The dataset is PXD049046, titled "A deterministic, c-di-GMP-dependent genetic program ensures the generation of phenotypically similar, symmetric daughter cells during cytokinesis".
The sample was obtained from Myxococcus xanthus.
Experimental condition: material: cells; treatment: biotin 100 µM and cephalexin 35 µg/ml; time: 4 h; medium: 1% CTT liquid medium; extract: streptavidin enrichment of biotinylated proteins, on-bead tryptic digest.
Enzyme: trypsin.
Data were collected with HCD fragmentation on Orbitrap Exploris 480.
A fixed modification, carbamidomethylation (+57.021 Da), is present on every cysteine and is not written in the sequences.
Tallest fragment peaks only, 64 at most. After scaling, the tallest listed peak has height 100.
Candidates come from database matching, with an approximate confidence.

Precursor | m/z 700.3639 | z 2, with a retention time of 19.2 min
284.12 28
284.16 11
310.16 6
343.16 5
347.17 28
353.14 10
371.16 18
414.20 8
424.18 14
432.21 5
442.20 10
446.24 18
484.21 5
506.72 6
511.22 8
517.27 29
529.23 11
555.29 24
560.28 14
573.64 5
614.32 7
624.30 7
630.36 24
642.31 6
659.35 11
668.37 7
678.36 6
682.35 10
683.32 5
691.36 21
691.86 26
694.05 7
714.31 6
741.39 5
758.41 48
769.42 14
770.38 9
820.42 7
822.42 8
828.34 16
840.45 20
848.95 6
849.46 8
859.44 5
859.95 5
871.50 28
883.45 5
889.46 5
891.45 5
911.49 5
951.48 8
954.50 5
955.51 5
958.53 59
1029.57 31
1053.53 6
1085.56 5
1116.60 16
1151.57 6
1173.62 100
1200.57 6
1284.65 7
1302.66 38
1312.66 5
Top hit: PEGSASLQLAVGDR, 0.99
Modifications: none
Formula: C58H98N18O22
Precursor error: +2.1 ppm
Order not shown by the fragments: G12-R14
Peaks accounted for: y3+ 347.17, y4+ 446.24, y5+ 517.27, y6+ 630.36, y7+ 758.41, y8+ 871.50, y9+ 958.53, y10+ 1029.57, y11+ 1116.60, y12+ 1173.62, y13+ 1302.66, b3+ 284.12, b4+ 371.16, b5+ 442.20, b6+ 529.23, b7+ 642.31, b9+ 883.45, y7-NH3+ 741.39, y13-H2O+ 1284.65, b4-H2O+ 353.14, b5-H2O+ 424.18, b6-H2O+ 511.22, b7-H2O+ 624.30, a4+ 343.16, a5+ 414.20, a7+ 614.32, precursor-H2O++ 691.36, precursor-NH3++ 691.86